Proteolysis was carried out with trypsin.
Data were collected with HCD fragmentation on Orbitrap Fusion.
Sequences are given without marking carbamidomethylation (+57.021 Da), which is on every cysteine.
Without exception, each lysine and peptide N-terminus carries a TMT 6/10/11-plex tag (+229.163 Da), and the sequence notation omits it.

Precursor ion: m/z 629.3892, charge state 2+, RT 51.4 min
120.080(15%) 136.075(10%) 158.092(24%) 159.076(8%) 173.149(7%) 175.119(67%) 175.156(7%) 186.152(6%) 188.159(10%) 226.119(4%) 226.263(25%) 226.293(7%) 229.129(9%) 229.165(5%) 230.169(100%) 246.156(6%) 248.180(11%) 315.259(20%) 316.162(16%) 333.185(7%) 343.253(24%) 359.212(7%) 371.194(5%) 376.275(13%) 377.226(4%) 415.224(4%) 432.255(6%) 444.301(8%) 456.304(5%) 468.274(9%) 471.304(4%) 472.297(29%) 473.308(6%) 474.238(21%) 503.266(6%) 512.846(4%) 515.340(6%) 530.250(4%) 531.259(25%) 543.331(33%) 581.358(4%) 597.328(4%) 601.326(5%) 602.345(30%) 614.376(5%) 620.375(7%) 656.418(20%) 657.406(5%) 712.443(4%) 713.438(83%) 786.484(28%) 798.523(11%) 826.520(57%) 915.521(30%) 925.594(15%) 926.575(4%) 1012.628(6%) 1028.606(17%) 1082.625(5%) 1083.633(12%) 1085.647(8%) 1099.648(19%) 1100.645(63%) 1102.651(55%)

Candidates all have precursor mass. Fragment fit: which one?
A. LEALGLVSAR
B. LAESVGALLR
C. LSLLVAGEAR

A, i.e. LEALGLVSAR.

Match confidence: almost certain, 99%
Fragment assignments:
175.119,y1
246.156,y2
333.185,y3
432.255,y4
786.484,y8
915.521,y9
343.253,b1
472.297,b2
543.331,b3
656.418,b4
713.438,b5
826.520,b6
925.594,b7
1012.628,b8
158.092,y1-NH3
229.129,y2-NH3
316.162,y3-NH3
415.224,y4-NH3
315.259,a1
444.301,a2
515.340,a3
798.523,a6
620.375,precursor-H2O(2+)
159.076,int SA
371.194,int EALG
230.169,cleaved tag